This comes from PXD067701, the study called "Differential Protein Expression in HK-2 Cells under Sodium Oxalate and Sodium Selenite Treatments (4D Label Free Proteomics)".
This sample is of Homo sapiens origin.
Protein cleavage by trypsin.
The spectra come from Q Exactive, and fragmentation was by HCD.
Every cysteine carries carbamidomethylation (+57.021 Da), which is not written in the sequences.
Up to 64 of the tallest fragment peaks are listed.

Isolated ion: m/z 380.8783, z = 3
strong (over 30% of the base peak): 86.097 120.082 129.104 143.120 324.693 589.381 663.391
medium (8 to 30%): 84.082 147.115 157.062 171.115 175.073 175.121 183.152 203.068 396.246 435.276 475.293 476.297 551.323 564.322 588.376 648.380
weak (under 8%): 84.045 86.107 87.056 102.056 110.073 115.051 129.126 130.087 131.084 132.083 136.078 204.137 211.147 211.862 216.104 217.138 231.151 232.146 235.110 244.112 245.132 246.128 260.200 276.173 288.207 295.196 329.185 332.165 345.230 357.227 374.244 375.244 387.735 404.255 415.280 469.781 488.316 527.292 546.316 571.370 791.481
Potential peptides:
#1 SDFKVEFLR [confident]
Modifications: none
Elemental formula: C53H81N13O15
Monoisotopic mass: 1139.5975 Da
Matched intensity: 38%
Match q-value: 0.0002
Taxon: Homo sapiens
Measured neutral mass: 1139.613 Da
Specificity: one end was not made by the enzyme
Stretches of unproven order: none
Matched peaks: imm(E-H2O) = 84.05, imm(K-NH3) = 84.08, imm(L/I) = 86.10, imm(E) = 102.06, imm(F) = 120.08, a2 = 175.07, y1 = 175.12, b2 = 203.07, y2 = 288.21, FKV internal = 375.24, y6-NH3++ = 387.74, y6++ = 396.25, y3 = 435.28, y7++ = 469.78, y8++ = 527.29, y4 = 564.32, y5 = 663.39, y6 = 791.48